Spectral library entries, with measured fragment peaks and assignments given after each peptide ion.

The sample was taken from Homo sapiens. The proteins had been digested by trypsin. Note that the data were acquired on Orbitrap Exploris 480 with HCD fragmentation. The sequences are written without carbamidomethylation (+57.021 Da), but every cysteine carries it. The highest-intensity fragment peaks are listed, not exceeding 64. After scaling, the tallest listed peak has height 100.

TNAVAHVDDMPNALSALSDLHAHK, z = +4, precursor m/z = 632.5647
110.071 13 H immonium
129.066 11
129.102 9 y1-H2O
130.087 10 y1-NH3
133.086 18
147.113 23 y1
155.070 7
157.134 100
157.149 9
159.076 9
185.129 70
201.124 15
212.103 43
216.097 29 b2
229.118 8
254.151 25 ALS-H2O internal
272.160 31 ALS internal
283.141 16 PNA internal
284.173 17 y2
287.137 9 b3
300.157 9
325.188 22
343.198 19 ALSA internal
355.209 15 y3
357.175 9
404.208 7 y7 2+
404.713 8 y7 2+ isotope
413.242 17
460.754 21 y8 2+
491.936 9 y14 3+
492.268 28 y4
496.267 12 y9 2+
510.268 15
524.244 8
525.735 8
531.286 18
538.226 8
539.788 31 y10 2+
540.288 63
596.829 14
605.352 21 y5
623.346 42
688.872 9 y13 2+
720.379 16 y6
737.388 15 y14 2+
752.397 28
754.403 8
790.403 9
807.412 78 y7
839.379 10
851.467 22
852.459 11
906.400 18 b9-NH3
920.496 35 y8
921.501 43
923.423 26 b9
966.493 34
991.535 23 y9
1054.466 27 b10
1078.563 66 y10
1079.565 96
1079.836 10
1121.510 9
1191.643 7 y11
ID confidence: 0.99

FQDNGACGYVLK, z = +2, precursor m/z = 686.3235
120.081 100 F immonium
128.730 6
129.103 26 y1-H2O
133.060 7
136.076 17 Y immonium
147.113 25 y1
165.103 41
174.276 6
175.119 9
217.207 6
225.126 6
226.119 9
230.115 7
240.098 12
243.135 7
244.093 25 QD internal
244.125 8
257.129 7
257.161 8
258.147 7
259.110 11 b2-NH3
260.197 12 y2
276.135 14 b2
343.017 8
354.164 6
355.075 12
357.071 7
359.029 13
361.029 11
372.041 7
391.163 6 b3
408.095 7
430.093 11
431.085 15
506.248 8
579.352 13 y5
652.970 7
654.292 17
654.808 10
669.322 8
670.309 11
739.387 14 y6
852.622 7
867.439 18 y8
877.800 7
981.491 10 y9
984.489 10
1002.520 7
1096.514 33 y10
1180.429 9
ID confidence: 0.99